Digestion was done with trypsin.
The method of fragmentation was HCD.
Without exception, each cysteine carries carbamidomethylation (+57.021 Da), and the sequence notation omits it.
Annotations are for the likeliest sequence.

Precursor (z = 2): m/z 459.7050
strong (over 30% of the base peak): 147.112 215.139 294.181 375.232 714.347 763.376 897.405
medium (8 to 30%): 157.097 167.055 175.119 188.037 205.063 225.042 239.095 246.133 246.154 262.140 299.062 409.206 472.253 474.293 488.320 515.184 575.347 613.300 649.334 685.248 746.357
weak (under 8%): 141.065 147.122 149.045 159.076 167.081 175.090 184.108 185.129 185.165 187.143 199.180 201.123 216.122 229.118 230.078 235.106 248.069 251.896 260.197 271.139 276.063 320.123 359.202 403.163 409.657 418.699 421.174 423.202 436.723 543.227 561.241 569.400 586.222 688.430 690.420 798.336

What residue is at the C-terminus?
Lysine, written K.

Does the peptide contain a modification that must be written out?
Yes, report oxidation on M2.

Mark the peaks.
| m/z | ion |
|---|---|
| 147.112 | y(1) +K |
| 294.181 | y(2) +F |
| 409.206 | y(3) +D |
| 613.300 | y(5) +GF |
| 714.347 | y(6) +T |
| 205.063 | b(2) +GM[+15.9949] |
| 141.065 | b(2)-CH4SO |

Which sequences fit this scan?
- GM[+15.9949]TGFDFK (prob. 99%)

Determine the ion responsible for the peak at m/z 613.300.
Ion y(5) is the peak at m/z 613.300: the last 5 residues (GFDFK), charge 1+.